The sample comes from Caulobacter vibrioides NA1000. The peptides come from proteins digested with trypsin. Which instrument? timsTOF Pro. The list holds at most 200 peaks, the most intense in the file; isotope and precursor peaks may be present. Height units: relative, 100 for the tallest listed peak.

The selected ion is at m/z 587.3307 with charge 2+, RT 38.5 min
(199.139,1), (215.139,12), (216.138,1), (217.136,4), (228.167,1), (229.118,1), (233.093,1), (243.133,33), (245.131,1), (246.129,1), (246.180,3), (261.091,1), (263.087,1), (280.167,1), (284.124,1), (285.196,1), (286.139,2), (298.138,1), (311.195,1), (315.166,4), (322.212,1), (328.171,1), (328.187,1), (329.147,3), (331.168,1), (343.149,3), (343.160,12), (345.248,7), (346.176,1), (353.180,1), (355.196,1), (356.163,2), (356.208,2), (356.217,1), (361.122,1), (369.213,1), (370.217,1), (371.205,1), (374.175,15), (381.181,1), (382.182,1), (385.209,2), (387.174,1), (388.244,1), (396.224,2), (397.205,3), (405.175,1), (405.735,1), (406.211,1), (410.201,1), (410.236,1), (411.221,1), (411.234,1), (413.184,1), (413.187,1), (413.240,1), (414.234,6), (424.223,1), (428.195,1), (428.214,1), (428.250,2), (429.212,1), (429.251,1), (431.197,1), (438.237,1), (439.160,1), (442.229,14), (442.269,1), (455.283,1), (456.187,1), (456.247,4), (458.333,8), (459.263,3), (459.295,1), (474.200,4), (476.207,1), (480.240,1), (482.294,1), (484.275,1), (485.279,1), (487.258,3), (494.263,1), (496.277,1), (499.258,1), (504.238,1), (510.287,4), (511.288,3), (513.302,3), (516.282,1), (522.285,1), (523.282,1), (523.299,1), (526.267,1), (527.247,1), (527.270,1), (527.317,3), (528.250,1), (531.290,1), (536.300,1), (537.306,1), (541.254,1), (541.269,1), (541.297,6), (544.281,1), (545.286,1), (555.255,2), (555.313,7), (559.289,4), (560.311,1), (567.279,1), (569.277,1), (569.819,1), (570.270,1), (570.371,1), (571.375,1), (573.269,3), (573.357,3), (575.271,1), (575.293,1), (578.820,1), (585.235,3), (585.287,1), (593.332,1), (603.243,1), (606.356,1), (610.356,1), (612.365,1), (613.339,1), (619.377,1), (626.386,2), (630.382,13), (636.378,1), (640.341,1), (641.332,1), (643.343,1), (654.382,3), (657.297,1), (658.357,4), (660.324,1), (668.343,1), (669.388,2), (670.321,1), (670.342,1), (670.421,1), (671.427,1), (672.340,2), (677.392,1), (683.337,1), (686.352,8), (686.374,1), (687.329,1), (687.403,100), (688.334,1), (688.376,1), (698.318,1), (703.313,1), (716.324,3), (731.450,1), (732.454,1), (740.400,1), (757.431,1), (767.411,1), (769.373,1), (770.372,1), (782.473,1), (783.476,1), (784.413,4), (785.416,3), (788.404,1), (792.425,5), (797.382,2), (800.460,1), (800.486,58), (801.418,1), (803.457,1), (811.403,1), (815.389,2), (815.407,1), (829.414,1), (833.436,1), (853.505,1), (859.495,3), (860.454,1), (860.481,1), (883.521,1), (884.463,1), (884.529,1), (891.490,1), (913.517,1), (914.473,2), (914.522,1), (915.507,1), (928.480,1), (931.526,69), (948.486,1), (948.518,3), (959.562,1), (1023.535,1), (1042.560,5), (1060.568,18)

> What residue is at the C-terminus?
K = lysine.

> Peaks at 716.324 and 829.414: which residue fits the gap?
Subtraction gives 113.090, which matches the residue mass of leucine or isoleucine (L/I) (113.084).

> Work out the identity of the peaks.
m/z 687.403: y7
m/z 931.526: y9
m/z 800.486: y8
m/z 243.133: b2
m/z 1060.568: y10
m/z 374.175: b3
m/z 630.382: y6
m/z 215.139: a2
m/z 343.160: int LGGD
m/z 458.333: y4
m/z 345.248: y3
m/z 1042.560: y10-18
m/z 217.136: int ML-28
m/z 459.263: a4
m/z 246.180: y2
m/z 487.258: b4
m/z 573.357: y5
m/z 716.324: b7
m/z 356.163: b3-18
m/z 286.139: int GDL
m/z 385.209: int GDLV
m/z 669.388: y7-18
m/z 698.318: b7-18
m/z 233.093: int EM-28
m/z 578.820: prec-17^2
m/z 829.414: b8
m/z 245.131: int ML
m/z 261.091: int EM
m/z 526.267: b5-18
m/z 431.197: int EMLG
m/z 782.473: y8-18
m/z 544.281: b5
m/z 516.282: a5
m/z 688.334: a7
m/z 527.270: b5-18 13C
m/z 928.480: b9
m/z 229.118: int DL
m/z 346.176: a3
m/z 811.403: b8-18
m/z 913.517: y9-18
m/z 783.476: y8-18 13C
m/z 328.187: int DLV
m/z 914.522: y9-18 13C
m/z 612.365: y6-18
m/z 801.418: a8

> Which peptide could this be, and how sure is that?
IEMLGGDLVVK
ID confidence: very high

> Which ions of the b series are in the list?
b2, b3, b4, b5, b7, b8 and b9.

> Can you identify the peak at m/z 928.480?
At m/z 928.480: b9, corresponding to the first 9 residues (IEMLGGDLV), charge 1+.

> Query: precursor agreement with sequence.
Computed m/z 587.3310, giving -0.6 ppm error.